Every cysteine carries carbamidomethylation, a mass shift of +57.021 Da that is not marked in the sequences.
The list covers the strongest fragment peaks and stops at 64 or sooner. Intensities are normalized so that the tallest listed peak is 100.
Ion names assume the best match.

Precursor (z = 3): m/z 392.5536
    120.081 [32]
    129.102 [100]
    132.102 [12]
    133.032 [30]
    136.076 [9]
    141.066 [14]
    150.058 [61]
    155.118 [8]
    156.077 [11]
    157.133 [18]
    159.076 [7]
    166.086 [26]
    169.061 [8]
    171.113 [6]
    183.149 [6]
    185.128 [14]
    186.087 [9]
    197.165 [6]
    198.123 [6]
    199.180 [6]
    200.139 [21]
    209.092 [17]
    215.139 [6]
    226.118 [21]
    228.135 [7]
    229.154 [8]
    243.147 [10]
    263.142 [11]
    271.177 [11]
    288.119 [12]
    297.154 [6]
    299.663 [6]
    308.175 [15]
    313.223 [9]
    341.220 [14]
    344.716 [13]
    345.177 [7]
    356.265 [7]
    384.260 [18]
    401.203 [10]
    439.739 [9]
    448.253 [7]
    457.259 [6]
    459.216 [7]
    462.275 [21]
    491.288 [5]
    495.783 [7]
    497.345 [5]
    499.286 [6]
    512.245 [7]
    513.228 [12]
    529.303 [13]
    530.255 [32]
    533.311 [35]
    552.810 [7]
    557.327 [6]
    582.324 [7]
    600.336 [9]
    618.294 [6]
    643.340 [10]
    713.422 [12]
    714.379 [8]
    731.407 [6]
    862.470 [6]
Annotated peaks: 150.058 is y1 +M; 263.142 is y2 +L; 462.275 is y4 +KA; 533.311 is y5 +A; 862.470 is y8 +TDL; 495.783 is y9 2+ +K; 552.810 is y10 2+ +N; 186.087 is b2 +AN; 530.255 is b5 +KTD; 643.340 is b6 +L; 714.379 is b7 +A; 457.259 is b9 2+ +KA; 169.061 is b2-NH3; 297.154 is b3-NH3; 512.245 is b5-H2O; 513.228 is b5-NH3; 448.253 is b9-H2O 2+; 271.177 is AKA internal; 313.223 is LAK internal; 345.177 is KTD internal; 384.260 is LAKA internal; 401.203 is TDLA internal
Matches:
  ANKTDLAKALM: almost certain
Precursor error: +0.8 ppm
Matched intensity: 35%
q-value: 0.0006
Taxon: Homo sapiens
Observed mass: 1174.639 Da
Peptide ends: one end was not made by the enzyme
Residues the ladder does not order: T4-D5, K8-A9

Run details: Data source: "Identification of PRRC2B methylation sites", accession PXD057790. The sample comes from Homo sapiens. Conditions of this sample: strain: HEK 293T; extract: chymotrypsin digest. The proteins were cleaved with chymotrypsin. Fragmentation by HCD; spectra measured on Q Exactive.